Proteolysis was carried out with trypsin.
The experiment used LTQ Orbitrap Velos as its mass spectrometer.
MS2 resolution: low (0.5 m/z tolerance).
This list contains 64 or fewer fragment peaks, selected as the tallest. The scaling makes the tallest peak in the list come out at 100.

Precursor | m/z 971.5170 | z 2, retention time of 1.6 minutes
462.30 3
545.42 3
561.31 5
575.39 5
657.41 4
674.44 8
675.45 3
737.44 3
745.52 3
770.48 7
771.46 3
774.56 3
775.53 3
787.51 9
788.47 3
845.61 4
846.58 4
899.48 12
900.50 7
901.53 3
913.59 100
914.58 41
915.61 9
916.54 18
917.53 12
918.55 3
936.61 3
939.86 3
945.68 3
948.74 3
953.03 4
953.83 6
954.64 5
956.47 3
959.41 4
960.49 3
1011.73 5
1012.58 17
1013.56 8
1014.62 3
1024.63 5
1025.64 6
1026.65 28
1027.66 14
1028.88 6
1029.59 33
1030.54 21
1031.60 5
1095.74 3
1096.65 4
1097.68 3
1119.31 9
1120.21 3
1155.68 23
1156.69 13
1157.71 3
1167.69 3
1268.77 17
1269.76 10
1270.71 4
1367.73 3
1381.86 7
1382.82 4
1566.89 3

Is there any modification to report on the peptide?
Yes; oxidation on M1.

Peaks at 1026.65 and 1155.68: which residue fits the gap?
The peaks are 129.03 apart, matching glutamate (E) with residue mass 129.04.

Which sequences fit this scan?
1. M(+15.99)VENALLEIPAGLIEASR [0.99]

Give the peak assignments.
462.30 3 ?
545.42 3 ?
561.31 5 b5
575.39 5 y5
657.41 4 b6-NH3
674.44 8 b6
675.45 3 b6 isotope
737.44 3 ?
745.52 3 y7
770.48 7 b7-NH3
771.46 3 b7-NH3 isotope
774.56 3 ?
775.53 3 ?
787.51 9 b7
788.47 3 b7 isotope
845.61 4 ?
846.58 4 ?
899.48 12 b8-NH3
900.50 7 b8-NH3 isotope
901.53 3 ?
913.59 100 y9
914.58 41 y9 isotope
915.61 9 ?
916.54 18 b8
917.53 12 b8 isotope
918.55 3 ?
936.61 3 ?
939.86 3 ?
945.68 3 ?
948.74 3 ?
953.03 4 ?
953.83 6 ?
954.64 5 ?
956.47 3 ?
959.41 4 ?
960.49 3 ?
1011.73 5 ?
1012.58 17 b9-NH3
1013.56 8 b9-NH3 isotope
1014.62 3 ?
1024.63 5 ?
1025.64 6 ?
1026.65 28 y10
1027.66 14 y10 isotope
1028.88 6 ?
1029.59 33 b9
1030.54 21 b9 isotope
1031.60 5 ?
1095.74 3 ?
1096.65 4 ?
1097.68 3 ?
1119.31 9 ?
1120.21 3 ?
1155.68 23 y11
1156.69 13 y11 isotope
1157.71 3 ?
1167.69 3 ?
1268.77 17 y12
1269.76 10 y12 isotope
1270.71 4 ?
1367.73 3 b13
1381.86 7 y13
1382.82 4 y13 isotope
1566.89 3 y15